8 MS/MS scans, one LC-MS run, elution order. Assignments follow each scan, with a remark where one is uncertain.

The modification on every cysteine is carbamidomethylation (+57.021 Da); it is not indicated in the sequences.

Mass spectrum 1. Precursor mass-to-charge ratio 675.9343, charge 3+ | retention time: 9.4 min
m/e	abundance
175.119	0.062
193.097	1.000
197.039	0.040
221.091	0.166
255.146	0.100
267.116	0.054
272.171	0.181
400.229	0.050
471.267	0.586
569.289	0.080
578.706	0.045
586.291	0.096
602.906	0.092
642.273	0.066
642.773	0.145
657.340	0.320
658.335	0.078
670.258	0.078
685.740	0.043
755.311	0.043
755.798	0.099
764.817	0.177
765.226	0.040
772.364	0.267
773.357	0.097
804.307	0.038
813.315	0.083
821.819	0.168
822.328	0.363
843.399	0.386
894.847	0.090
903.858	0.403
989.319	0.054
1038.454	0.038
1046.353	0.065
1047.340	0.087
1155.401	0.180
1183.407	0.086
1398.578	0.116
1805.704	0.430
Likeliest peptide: no reliable match

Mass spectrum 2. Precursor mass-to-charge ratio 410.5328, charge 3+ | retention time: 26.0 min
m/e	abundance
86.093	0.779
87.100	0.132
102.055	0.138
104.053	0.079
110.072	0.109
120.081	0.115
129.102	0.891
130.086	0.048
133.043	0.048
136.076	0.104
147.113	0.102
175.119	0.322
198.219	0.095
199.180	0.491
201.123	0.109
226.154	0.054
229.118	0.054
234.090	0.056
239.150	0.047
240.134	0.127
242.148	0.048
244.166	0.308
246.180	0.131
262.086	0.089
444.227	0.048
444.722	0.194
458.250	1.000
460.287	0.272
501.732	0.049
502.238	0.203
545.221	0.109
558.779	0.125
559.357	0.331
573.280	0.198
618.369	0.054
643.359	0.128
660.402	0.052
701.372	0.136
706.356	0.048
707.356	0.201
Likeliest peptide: no peptide assigned

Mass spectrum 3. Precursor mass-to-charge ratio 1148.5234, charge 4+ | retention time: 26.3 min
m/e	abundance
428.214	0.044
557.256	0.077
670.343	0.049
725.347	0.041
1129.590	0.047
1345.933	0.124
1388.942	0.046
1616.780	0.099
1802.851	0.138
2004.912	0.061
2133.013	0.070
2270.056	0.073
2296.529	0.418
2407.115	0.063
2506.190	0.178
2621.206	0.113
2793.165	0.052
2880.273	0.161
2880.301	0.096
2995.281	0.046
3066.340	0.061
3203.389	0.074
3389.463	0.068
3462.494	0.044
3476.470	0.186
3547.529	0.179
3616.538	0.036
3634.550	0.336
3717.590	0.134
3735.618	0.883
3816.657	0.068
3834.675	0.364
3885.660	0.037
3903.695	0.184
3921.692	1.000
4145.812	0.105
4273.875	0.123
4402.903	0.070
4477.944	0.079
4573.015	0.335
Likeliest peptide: unknown

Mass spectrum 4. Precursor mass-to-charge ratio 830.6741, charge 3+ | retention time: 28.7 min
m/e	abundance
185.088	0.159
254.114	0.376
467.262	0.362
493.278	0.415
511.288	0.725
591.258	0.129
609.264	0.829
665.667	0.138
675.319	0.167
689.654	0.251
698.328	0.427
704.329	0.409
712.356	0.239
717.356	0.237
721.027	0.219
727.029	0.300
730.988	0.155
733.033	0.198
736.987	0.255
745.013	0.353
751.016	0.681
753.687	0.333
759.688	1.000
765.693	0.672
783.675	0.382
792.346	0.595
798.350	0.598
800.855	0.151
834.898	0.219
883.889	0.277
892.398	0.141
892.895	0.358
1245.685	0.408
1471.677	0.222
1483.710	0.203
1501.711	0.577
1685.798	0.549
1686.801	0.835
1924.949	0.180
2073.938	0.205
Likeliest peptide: none found

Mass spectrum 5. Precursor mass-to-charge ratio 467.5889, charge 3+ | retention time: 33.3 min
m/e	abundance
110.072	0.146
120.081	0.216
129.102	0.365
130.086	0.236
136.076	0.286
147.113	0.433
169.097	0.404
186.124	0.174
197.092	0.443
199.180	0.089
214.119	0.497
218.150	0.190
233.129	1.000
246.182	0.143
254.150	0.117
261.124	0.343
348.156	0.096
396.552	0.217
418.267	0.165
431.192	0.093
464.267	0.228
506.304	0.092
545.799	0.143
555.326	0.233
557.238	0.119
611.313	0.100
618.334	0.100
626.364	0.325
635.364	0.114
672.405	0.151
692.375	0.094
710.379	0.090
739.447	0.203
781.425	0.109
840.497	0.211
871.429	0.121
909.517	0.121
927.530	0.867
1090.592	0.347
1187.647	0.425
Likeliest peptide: unknown

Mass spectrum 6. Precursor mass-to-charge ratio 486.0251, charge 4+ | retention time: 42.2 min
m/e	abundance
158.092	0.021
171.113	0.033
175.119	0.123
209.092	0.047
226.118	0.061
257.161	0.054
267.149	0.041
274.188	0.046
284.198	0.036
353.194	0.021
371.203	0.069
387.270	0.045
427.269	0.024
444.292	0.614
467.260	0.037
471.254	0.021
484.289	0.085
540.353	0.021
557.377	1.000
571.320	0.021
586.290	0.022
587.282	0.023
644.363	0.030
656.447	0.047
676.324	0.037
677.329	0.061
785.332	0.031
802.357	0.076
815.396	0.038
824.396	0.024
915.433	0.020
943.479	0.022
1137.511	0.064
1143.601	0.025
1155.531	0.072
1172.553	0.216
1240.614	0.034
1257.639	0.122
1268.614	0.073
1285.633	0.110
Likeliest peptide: none found

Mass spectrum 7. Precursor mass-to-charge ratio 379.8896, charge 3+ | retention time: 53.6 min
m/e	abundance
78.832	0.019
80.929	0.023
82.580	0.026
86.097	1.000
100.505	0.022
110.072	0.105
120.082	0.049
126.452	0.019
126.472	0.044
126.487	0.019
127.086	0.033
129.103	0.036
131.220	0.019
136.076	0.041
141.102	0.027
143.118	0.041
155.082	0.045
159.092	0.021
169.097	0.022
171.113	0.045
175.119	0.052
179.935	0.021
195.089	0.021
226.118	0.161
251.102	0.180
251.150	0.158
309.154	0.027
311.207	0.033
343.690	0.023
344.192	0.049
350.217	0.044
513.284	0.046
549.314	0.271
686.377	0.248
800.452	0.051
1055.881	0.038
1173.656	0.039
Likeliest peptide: none found

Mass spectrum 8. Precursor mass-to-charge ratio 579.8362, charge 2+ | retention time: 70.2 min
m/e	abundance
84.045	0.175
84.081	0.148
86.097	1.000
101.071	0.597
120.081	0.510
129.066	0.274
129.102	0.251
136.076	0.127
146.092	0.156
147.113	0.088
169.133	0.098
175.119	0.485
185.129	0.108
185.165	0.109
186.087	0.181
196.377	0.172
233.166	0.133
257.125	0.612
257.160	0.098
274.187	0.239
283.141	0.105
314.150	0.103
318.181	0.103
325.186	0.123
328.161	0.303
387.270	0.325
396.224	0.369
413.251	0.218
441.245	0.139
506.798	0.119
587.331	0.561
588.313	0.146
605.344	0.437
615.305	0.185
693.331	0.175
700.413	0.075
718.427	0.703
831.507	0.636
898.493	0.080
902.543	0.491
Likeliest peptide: not identified

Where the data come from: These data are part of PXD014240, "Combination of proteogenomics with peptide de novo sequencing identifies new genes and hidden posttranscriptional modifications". The origin of the sample is Sordaria macrospora. Sample details: strain: R19027 (wild type); genotype: wild type; genome: PRJNA391581; material: mycelium; time: 7 days; medium: BMM liquid medium; method: trypsin digestion, pH 8. The protein sample was treated with trypsin for digestion.